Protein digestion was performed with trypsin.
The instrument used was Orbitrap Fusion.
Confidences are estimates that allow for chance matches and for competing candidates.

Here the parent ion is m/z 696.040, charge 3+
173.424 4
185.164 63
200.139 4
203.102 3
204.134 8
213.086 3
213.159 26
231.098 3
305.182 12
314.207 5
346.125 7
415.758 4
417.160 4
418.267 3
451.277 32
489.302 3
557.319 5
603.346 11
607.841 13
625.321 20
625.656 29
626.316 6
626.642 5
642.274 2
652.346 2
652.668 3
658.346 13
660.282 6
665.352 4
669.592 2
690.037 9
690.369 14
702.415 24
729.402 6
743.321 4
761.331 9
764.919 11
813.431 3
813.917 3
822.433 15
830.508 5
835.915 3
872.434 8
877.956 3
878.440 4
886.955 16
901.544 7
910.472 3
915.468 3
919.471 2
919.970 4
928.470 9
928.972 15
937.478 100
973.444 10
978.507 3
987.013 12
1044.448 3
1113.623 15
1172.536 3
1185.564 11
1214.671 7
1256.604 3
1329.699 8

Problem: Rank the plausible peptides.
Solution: IVTEDAKDTPDAKVNALTGK [very high]

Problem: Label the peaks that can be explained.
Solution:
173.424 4 ?
185.164 63 a2
200.139 4 AK internal
203.102 3 TE-CO internal
204.134 8 y2
213.086 3 PD internal
213.159 26 b2
231.098 3 TE internal
305.182 12 y3
314.207 5 b3
346.125 7 TED internal
415.758 4 y8++
417.160 4 TEDA internal
418.267 3 y4
451.277 32 y9++
489.302 3 y5
557.319 5 y11++
603.346 11 y6
607.841 13 y12++
625.321 20 y18+++
625.656 29 y18+++ 13C
626.316 6 ?
626.642 5 ?
642.274 2 ?
652.346 2 ?
652.668 3 ?
658.346 13 y19+++
660.282 6 ?
665.352 4 y13++
669.592 2 ?
690.037 9 prec-H2O+++
690.369 14 prec-NH3+++
702.415 24 y7
729.402 6 y14++
743.321 4 ?
761.331 9 ?
764.919 11 y15++
813.431 3 y16-H2O++
813.917 3 y16-NH3++
822.433 15 y16++
830.508 5 y8
835.915 3 ?
872.434 8 b8
877.956 3 y17-H2O++
878.440 4 y17-NH3++
886.955 16 y17++
901.544 7 y9
910.472 3 ?
915.468 3 ?
919.471 2 ?
919.970 4 ?
928.470 9 y18-H2O++
928.972 15 y18-NH3++
937.478 100 y18++
973.444 10 ?
978.507 3 y19-NH3++
987.013 12 y19++
1044.448 3 ?
1113.623 15 y11
1172.536 3 ?
1185.564 11 b11
1214.671 7 y12
1256.604 3 b12
1329.699 8 y13